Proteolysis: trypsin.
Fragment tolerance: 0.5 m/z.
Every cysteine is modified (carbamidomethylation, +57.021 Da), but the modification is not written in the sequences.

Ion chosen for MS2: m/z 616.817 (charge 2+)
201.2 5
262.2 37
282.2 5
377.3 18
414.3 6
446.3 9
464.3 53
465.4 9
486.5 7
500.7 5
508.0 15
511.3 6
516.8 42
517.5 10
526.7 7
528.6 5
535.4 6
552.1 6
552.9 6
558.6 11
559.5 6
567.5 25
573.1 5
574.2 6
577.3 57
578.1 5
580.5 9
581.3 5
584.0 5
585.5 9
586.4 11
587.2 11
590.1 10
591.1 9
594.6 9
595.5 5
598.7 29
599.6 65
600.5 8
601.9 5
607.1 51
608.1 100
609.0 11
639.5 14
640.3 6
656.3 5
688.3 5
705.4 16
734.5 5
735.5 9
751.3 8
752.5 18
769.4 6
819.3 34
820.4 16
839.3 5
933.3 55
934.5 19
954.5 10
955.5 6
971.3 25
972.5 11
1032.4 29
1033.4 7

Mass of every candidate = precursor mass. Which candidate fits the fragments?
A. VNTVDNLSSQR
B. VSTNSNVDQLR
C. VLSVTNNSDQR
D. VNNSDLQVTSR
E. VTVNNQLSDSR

VTVNNQLSDSR, choice E. Counting the matched b and y ions gives 4 for A, 1 for B, 3 for C, 4 for D and 16 for E.

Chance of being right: 99%
What each peak is: [(201.2, "b2+"), (262.2, "y2+"), (282.2, "b3-H2O+"), (377.3, "y3+"), (414.3, "b4+"), (464.3, "y4+"), (465.4, "y4+ 13C"), (511.3, "b5-NH3+"), (516.8, "y9++"), (567.5, "y10++"), (577.3, "y5+"), (578.1, "y5+ 13C"), (608.1, "p-H2O++"), (656.3, "b6+"), (688.3, "y6-NH3+"), (705.4, "y6+"), (751.3, "b7-H2O+"), (752.5, "b7-NH3+"), (769.4, "b7+"), (819.3, "y7+"), (820.4, "y7+ 13C"), (839.3, "b8-NH3+"), (933.3, "y8+"), (934.5, "y8+ 13C"), (954.5, "b9-NH3+"), (955.5, "b9-NH3+ 13C"), (971.3, "b9+"), (972.5, "b9+ 13C"), (1032.4, "y9+"), (1033.4, "y9+ 13C")]